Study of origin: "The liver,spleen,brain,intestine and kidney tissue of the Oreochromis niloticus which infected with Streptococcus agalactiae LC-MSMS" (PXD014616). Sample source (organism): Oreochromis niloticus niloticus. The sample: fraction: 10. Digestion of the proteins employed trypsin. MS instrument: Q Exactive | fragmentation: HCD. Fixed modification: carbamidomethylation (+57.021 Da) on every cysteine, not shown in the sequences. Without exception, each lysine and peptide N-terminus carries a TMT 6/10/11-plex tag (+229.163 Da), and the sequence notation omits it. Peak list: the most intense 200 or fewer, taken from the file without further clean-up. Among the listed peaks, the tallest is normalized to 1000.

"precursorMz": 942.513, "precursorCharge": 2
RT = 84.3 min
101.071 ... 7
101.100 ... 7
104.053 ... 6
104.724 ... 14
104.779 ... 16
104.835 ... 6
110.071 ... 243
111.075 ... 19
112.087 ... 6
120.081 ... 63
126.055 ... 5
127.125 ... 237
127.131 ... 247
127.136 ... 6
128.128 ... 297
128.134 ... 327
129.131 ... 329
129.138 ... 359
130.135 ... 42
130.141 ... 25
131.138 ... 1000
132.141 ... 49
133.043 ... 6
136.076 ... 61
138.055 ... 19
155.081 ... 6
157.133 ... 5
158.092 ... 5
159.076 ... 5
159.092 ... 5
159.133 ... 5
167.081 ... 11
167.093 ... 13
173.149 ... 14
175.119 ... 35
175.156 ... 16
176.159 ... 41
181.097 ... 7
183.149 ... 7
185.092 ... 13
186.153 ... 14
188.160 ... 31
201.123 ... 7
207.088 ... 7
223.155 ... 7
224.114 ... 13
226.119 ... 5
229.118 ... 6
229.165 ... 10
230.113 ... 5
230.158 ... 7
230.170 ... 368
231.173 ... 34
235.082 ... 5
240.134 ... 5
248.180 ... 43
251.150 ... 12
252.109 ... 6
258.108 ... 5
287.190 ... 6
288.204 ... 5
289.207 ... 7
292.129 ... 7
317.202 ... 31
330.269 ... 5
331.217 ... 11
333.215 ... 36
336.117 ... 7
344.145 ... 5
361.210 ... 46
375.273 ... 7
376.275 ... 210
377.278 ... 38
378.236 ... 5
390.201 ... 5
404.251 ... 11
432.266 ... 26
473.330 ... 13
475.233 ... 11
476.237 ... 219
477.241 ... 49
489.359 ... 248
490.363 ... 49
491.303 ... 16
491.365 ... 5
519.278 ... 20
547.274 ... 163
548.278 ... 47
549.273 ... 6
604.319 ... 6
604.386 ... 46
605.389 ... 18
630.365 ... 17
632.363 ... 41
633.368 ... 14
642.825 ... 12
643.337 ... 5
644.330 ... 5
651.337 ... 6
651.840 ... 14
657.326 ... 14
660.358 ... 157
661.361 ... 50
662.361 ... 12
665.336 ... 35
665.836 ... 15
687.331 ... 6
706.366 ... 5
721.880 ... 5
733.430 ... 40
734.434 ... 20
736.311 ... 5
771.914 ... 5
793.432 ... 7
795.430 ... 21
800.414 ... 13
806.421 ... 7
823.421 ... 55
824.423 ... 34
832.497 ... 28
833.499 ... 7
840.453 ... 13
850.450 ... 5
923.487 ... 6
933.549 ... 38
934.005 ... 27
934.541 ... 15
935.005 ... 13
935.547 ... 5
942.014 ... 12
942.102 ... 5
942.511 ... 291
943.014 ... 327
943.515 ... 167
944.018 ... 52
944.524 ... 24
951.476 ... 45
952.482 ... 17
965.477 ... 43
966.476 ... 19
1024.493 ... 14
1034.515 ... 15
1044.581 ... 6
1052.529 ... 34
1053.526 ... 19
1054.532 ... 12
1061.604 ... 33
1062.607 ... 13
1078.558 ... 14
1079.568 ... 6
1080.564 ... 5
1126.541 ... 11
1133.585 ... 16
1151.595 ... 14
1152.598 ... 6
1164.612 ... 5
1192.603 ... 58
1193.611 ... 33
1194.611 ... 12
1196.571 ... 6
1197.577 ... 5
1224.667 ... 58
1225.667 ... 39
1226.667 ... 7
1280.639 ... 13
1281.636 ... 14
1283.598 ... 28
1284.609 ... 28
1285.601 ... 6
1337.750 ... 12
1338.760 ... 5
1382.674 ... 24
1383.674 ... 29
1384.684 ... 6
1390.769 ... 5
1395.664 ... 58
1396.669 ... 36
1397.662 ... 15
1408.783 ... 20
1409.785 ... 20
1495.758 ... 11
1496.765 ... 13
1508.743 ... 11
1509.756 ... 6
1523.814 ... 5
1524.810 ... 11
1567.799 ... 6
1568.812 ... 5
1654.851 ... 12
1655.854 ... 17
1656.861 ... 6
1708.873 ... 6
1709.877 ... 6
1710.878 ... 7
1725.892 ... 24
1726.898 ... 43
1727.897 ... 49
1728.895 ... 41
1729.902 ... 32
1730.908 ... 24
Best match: MDAIYQTVEDIK
Conf.: 0.99
Modified residues: only the fixed ones; Chemical formula: C78[13C]8H140N16[15N]2O26S; Theoretical neutral mass: 1883.0116 Da; Explained intensity: 78%; Protein: Succinate dehydrogenase [ubiquinone] flavoprotein subunit, mitochondrial (SDHA, I3JJX8); Protein positions: 538-549; Species: Oreochromis niloticus
Ion assignments: 131.138 (tag reporter); 230.170 (whole tag); 129.138 (tag reporter); 129.131 (tag reporter); 128.134 (tag reporter); 943.014 (precursor++ isotope); 128.128 (tag reporter); 942.511 (precursor++); 489.359 (y2); 127.131 (tag reporter); 127.125 (tag reporter); 476.237 (b2); 376.275 (y1); 943.515 (precursor++ 2nd isotope); 547.274 (b3); 660.358 (b4); 136.076 (Imm-Y); 1395.664 (b10); 1224.667 (y8); 823.421 (b5); 944.018 (precursor++ 3rd isotope); 661.361 (b4 isotope); 477.241 (b2 isotope); 490.363 (y2 isotope); 132.141 (tag reporter isotope); 548.278 (b3 isotope); 361.210 (b1); 604.386 (y3); 951.476 (b6); 130.135 (tag reporter); 632.363 (a4); 733.430 (y4); 1225.667 (y8 isotope); 377.278 (y1 isotope); 933.549 (y6); 1396.669 (b10 isotope); 333.215 (a1); 824.423 (b5 isotope); 231.173 (whole tag isotope); 1052.529 (b7); 1061.604 (y7); 832.497 (y5); 934.005 (precursor-NH3++); 130.141 (tag reporter); 795.430 (a5); 519.278 (a3); 734.434 (y4 isotope); 1408.783 (y10); 1409.785 (y10 isotope); 1053.526 (b7 isotope); 605.389 (y3 isotope); 952.482 (b6 isotope); 1133.585 (b8-H2O); 1034.515 (b7-H2O); 1397.662 (b10 2nd isotope); 1281.636 (b9 isotope); 1151.595 (b8); 633.368 (a4 isotope); 1280.639 (b9); 1062.607 (y7 isotope); 1337.750 (y9); 662.361 (b4 2nd isotope); 1054.532 (b7 2nd isotope); 1508.743 (b11); 292.129 (internal-YQ); 833.499 (y5 isotope); 1226.667 (y8 2nd isotope); 101.071 (Imm-Q); 201.123 (internal-TV); 104.053 (Imm-M); 604.319 (y8-NH3++); 923.487 (a6); 1509.756 (b11 isotope); 127.136 (tag reporter); 229.118 (internal-VE); 1044.581 (y7-NH3); 1152.598 (b8 isotope); 230.113 (internal-QT); 1338.760 (y9 isotope); 491.365 (y2 2nd isotope); 344.145 (internal-VED); 1523.814 (y11); 1390.769 (y10-H2O)